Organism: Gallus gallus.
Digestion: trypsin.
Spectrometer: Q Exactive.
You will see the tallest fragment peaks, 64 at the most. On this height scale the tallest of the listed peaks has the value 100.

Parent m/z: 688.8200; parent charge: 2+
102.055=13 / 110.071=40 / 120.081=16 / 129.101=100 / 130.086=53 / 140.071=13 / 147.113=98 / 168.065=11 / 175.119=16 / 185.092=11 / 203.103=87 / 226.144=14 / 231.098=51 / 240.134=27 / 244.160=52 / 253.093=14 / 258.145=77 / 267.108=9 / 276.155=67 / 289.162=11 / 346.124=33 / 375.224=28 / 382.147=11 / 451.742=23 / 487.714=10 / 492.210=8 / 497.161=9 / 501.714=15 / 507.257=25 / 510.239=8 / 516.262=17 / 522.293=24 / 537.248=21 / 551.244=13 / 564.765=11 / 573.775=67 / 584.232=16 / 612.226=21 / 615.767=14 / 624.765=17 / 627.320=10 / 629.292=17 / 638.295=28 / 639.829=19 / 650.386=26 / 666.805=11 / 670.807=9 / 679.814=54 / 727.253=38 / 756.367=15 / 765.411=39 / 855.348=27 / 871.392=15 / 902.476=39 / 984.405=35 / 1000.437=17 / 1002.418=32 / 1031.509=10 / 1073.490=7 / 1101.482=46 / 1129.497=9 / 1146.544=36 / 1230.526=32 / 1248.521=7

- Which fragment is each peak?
  m/z 147.113: y(1)+
m/z 276.155: y(2)+
m/z 375.224: y(3)+
m/z 522.293: y(4)+
m/z 650.386: y(5)+
m/z 765.411: y(6)+
m/z 902.476: y(7)+
m/z 451.742: y(7)++
m/z 1031.509: y(8)+
m/z 516.262: y(8)++
m/z 1146.544: y(9)+
m/z 573.775: y(9)++
m/z 638.295: y(10)++
m/z 231.098: b(2)+
m/z 346.124: b(3)+
m/z 612.226: b(5)+
m/z 727.253: b(6)+
m/z 855.348: b(7)+
m/z 1002.418: b(8)+
m/z 501.714: b(8)++
m/z 1101.482: b(9)+
m/z 551.244: b(9)++
m/z 1230.526: b(10)+
m/z 615.767: b(10)++
m/z 129.101: y(1)-H2O+
m/z 130.086: y(1)-NH3+
m/z 258.145: y(2)-H2O+
m/z 507.257: y(8)-H2O++
m/z 564.765: y(9)-H2O++
m/z 629.292: y(10)-H2O++
m/z 984.405: b(8)-H2O+
m/z 203.103: a(2)+
m/z 584.232: a(5)+
m/z 1073.490: a(9)+
m/z 679.814: parent-H2O++
m/z 253.093: internal HD
m/z 267.108: internal EH
m/z 497.161: internal DEHD
m/z 102.055: immonium E
m/z 110.071: immonium H
m/z 120.081: immonium F

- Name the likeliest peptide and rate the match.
  TEDEHDKFVEK 0.99